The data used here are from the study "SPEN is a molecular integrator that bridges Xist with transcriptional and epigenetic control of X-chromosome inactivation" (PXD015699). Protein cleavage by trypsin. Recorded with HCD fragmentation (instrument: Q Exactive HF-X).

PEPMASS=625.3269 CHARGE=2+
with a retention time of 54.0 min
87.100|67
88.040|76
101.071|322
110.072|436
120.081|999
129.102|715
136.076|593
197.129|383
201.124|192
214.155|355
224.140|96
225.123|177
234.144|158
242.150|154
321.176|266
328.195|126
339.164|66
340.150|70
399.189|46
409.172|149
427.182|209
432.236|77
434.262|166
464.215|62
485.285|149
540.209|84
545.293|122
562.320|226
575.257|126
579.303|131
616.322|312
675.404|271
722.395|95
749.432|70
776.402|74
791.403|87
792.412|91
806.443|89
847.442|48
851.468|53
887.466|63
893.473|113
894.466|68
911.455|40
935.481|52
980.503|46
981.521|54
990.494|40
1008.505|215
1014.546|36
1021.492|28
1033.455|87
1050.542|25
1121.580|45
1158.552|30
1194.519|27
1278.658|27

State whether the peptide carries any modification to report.
The answer is no.

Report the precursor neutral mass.
Take the m/z, subtract 1.00728, multiply what remains by 2, and you get 1248.639 Da.

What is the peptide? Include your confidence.
QLDSMIQLSSK
Confidence: 0.99

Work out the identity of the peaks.
* 234.144 = y2
* 321.176 = y3
* 434.262 = y4
* 562.320 = y5
* 675.404 = y6
* 806.443 = y7
* 893.473 = y8
* 1008.505 = y9
* 1121.580 = y10
* 242.150 = b2
* 129.102 = y1-H2O
* 545.293 = y5-NH3
* 990.494 = y9-H2O
* 224.140 = b2-H2O
* 225.123 = b2-NH3
* 339.164 = b3-H2O
* 340.150 = b3-NH3
* 427.182 = b4-NH3
* 101.071 = a1
* 214.155 = a2
* 616.322 = parent-H2O(2+)
* 201.124 = int. LS
* 88.040 = imm(D)

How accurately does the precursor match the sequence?
The calculated m/z comes out at 625.3265, for an error of +0.7 ppm.

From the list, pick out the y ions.
y2, y3, y4, y5, y6, y7, y8, y9 and y10.

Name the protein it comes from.
BRCA1-associated RING domain protein 1 (Bard1, O70445), residues 94 to 104.

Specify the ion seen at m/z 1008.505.
The ion at m/z 1008.505 is y9, corresponding to the last 9 residues (DSMIQLSSK), charge 1+.